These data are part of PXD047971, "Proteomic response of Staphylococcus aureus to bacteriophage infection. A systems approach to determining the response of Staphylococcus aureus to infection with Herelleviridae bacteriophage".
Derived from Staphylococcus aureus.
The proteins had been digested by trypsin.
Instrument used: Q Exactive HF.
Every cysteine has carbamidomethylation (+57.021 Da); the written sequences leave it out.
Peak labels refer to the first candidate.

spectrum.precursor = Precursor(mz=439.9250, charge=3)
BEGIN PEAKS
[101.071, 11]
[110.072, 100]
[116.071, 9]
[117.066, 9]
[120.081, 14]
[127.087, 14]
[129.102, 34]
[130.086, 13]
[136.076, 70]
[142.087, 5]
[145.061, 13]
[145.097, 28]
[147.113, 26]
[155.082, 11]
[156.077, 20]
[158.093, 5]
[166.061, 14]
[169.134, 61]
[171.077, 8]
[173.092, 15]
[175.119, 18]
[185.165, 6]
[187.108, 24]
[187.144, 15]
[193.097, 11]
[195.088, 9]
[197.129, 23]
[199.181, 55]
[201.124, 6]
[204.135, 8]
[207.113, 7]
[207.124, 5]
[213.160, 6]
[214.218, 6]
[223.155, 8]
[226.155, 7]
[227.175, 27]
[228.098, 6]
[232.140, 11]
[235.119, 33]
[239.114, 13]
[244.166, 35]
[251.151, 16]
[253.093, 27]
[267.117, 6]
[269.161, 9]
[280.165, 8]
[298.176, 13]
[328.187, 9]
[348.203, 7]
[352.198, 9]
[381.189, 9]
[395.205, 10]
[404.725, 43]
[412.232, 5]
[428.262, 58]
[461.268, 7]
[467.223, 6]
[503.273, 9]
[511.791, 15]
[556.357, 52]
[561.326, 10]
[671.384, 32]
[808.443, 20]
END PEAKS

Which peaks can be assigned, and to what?
y1 (175.119), y2 (232.140), y4 (428.262), y5 (556.357), y6 (671.384), y7 (808.443), y7 2+ (404.725), y8 2+ (461.268), y9 2+ (511.791), y10 2+ (561.326), b2 (197.129), y1-NH3 (158.093), y9-NH3 2+ (503.273), a2 (169.134), int. PVT-H2O (280.165), int. PVT (298.176), int. TIH (352.198), int. HDK (381.189), int. TIHD (467.223), immonium H (110.072)

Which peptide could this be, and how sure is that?
VPVTIHDKPVGR (prob. 0.99)